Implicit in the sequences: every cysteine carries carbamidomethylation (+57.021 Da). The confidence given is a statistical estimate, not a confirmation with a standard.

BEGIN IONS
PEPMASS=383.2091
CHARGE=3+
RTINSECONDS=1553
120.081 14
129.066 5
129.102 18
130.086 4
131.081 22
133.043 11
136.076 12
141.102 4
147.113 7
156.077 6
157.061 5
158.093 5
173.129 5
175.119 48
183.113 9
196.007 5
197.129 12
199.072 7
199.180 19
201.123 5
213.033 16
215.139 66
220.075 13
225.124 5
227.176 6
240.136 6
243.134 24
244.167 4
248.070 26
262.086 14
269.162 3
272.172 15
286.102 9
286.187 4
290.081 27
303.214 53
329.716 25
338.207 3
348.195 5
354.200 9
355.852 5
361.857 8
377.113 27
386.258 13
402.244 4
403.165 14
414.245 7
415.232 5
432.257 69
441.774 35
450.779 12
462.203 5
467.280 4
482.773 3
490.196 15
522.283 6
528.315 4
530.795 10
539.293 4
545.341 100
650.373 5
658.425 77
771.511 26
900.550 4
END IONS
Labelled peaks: y(4) at 545.341, y(5) at 658.425, y(3) at 432.257, internal EI-CO at 215.139, y(2) at 303.214, y(1) at 175.119, y(7)-H2O++ at 441.774, internal CE at 290.081, b(3) at 377.113, y(6) at 771.511, b(2) at 248.070, y(5)++ at 329.716, internal EI at 243.134, internal II-CO at 199.180, b(4) at 490.196, internal CEI at 403.165, internal CE-CO at 262.086, a(2) at 220.075, y(6)++ at 386.258, y(7)++ at 450.779, immonium C(cam) at 133.043, y(8)++ at 530.795, y(8)+++ at 354.200, y(3)-H2O at 414.245, y(8)-NH3++ at 522.283, internal II at 227.176, y(1)-NH3 at 158.093, internal EI-H2O at 225.124, y(3)-NH3 at 415.232, a(4) at 462.203, y(4)-NH3 at 528.315, y(7) at 900.550, y(2)-NH3 at 286.187
Candidate sequences: {"SCEIIIEKR": 0.99}
Mods: only the fixed ones
Theoretical neutral mass: 1146.6067 Da
Protein's organism: Dicentrarchus labrax
Observed mass: 1146.605 Da

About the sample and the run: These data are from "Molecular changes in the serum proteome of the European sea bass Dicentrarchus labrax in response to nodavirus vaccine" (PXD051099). Sample organism: Dicentrarchus labrax. The sample: material: blood serum. Proteins were proteolysed with trypsin. The peptides were measured on Orbitrap Exploris 480.